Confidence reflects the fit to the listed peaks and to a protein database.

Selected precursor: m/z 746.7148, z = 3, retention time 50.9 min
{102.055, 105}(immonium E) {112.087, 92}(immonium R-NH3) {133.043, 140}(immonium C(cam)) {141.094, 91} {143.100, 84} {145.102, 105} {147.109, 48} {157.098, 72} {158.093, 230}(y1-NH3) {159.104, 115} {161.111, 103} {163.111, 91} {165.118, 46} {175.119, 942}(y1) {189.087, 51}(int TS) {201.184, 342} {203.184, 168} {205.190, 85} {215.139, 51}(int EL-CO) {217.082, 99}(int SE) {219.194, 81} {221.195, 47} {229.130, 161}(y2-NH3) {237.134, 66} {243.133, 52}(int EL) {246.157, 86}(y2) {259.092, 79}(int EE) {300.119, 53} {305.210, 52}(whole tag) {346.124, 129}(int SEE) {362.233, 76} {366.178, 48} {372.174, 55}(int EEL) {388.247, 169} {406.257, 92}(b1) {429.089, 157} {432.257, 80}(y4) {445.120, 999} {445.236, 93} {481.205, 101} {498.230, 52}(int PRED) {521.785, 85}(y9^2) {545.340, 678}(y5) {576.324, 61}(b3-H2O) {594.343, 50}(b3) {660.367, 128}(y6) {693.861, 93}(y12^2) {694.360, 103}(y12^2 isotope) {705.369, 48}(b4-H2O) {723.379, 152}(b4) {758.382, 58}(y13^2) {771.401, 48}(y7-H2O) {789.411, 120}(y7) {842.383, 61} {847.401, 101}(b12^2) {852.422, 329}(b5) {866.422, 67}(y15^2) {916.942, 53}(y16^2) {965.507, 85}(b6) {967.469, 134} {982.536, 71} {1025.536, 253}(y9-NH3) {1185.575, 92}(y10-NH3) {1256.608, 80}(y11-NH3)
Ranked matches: {"[+304.2054]-TTSEELAC[+57.0215]PREDLSVAR": "99%"}
PTMs: an iTRAQ 8-plex tag on the N-terminus and carbamidomethylation on C8
Chemical formula: C85[13C]7H156N27[15N]O34S
Theoretical neutral mass: 2237.1265 Da
Intensity explained: 60%
Bond coverage: 13 of 16
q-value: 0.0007
Protein: Exportin-6 (Xpo6, A6I931)
Protein positions: 152-168
Observed mass: 2237.123 Da
Order not shown by the fragments: A7-C8, P9-R10, S14-V15

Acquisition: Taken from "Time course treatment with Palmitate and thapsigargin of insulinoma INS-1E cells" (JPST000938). The sample analysed here came from Rattus rattus. Sample details: material: INS-1E insulinoma cells; strain: INS-1E. The sample was digested using trypsin. The spectra come from LTQ Orbitrap Velos, and fragmentation was by HCD.